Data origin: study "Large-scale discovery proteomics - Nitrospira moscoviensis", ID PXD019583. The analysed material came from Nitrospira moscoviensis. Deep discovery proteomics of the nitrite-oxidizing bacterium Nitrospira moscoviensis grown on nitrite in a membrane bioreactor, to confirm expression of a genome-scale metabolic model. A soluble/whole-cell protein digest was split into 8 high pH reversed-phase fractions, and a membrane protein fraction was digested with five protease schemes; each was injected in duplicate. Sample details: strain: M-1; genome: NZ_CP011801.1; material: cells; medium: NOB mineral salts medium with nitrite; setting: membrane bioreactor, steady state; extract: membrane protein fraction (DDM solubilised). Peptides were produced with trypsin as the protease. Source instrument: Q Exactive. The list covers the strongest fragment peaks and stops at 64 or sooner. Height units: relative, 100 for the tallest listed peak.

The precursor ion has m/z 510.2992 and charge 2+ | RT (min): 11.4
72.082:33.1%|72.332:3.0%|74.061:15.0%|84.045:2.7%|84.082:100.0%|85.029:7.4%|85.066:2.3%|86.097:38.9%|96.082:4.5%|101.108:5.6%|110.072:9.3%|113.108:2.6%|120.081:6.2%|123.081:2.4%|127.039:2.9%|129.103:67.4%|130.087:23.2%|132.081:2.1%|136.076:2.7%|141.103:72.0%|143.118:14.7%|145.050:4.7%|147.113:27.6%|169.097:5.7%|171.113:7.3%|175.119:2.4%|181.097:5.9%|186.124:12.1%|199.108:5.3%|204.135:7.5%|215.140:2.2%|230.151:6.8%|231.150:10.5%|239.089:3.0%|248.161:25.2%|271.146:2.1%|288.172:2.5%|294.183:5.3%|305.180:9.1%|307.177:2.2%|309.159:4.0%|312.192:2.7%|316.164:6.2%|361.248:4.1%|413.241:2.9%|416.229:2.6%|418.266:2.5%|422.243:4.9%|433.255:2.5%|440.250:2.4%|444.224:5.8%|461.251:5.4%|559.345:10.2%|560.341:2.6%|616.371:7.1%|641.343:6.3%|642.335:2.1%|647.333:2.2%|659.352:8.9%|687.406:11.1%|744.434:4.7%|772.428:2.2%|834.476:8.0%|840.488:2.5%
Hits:
* K(+57.02)FGAPTITK (70%)
* (+57.02)-KFGAPTITK (20%)
Species: Nitrospira moscoviensis; Precursor neutral mass: 1018.584 Da
Ion assignments under the best match:
ion	m/z
imm(T)	74.061
imm(K-17)	84.082
imm(L/I)	86.097
imm(K)	101.108
imm(F)	120.081
y1-18	129.103
y1-17	130.087
y1	147.113
y2-18	230.151
y2	248.161
b5-17^2+	271.146
PTI-18 internal	294.183
PTI internal	312.192
b2-17	316.164
y3	361.248
PTIT internal	413.241
a4	433.255
b4-17	444.224
b4	461.251
y5	559.345
b6-18	641.343
b6	659.352
y7	687.406
b7	772.428
y8	834.476